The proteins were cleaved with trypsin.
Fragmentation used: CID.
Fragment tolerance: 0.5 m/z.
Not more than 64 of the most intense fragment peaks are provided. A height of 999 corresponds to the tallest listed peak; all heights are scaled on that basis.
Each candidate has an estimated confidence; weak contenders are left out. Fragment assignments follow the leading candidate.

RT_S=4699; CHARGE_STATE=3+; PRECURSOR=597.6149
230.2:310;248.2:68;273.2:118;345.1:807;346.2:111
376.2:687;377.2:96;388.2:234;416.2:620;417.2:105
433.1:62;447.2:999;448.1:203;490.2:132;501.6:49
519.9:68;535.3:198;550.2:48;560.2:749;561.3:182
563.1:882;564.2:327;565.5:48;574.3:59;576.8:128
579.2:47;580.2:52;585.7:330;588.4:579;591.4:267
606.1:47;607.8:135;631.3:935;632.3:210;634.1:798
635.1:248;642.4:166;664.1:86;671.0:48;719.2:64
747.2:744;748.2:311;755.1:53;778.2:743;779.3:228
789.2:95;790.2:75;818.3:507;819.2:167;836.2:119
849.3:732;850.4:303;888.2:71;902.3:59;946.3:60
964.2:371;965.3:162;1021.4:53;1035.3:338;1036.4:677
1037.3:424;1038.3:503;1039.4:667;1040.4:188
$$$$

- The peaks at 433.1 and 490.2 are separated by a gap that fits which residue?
  The step is 57.1; glycine (G) has residue mass 57.0 and matches it.

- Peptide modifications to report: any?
  Yes, namely a TMT 6/10/11-plex tag on the N-terminus.

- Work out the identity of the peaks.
    376.2 y4
  433.1 y5
  490.2 y6
  664.1 y8
  388.2 b2
  574.3 b3
  849.3 b5
  964.2 b6
  607.8 b8^2+
  946.3 b6-H2O
  642.4 b9-H2O^2+
  377.2 y4 iso1
  850.4 b5 iso1
  965.3 b6 iso1

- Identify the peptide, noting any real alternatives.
  [TMT6plex]-SAWFQDYSSGGGGSR
Confidence: very high, 99%

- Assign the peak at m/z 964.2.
  The peak at m/z 964.2 belongs to b6, i.e. the first 6 residues (SAWFQD), charge 1+.

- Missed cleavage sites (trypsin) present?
  No.

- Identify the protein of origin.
  182 kDa tankyrase-1-binding protein (Tnks1bp1, P58871), residues 947 to 961.

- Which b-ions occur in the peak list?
  b2, b3, b5, b6 and b8.